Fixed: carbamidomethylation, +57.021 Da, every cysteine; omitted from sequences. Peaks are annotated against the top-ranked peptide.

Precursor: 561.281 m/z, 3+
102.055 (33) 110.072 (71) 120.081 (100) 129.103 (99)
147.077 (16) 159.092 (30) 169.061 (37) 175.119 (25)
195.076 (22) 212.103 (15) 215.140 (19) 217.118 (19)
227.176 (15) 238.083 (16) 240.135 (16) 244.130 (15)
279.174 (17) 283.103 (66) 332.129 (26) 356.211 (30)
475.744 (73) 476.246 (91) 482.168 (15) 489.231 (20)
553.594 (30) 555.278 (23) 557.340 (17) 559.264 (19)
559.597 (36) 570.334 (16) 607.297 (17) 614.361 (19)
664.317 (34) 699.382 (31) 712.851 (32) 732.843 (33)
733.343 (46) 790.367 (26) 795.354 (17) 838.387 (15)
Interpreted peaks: 147.08 (y(1) +Q) | 244.13 (y(2) +P) | 570.33 (y(5) +IGR) | 699.38 (y(6) +E) | 555.28 (y(9)++ +SWH) | 712.85 (y(12)++ +DSL) | 240.14 (b(2)-H2O) | 102.06 (a(1)) | 110.07 (imm H) | 159.09 (imm W)
Likeliest peptide: EKDSLSWHEIGRPQ (prob. 0.90)
PTMs: none | Elemental formula: C73H112N22O24 | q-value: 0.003 | Protein: Elongator complex protein 2 (AXG93_1847s1490, A0A176VFK8) | Residues: 474-487 | Organism: Marchantia polymorpha | Measured neutral mass: 1680.821 Da | Cleavage: one end was not made by the enzyme | Order not fixed by the main ion series: E1-K2, D3-L5, S6-H8, I10-R12

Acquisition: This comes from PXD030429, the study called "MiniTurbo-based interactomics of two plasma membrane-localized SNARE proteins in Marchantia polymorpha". Organism: Marchantia polymorpha. The digest was prepared with trypsin. Mass spectrometer Q Exactive, fragmentation HCD.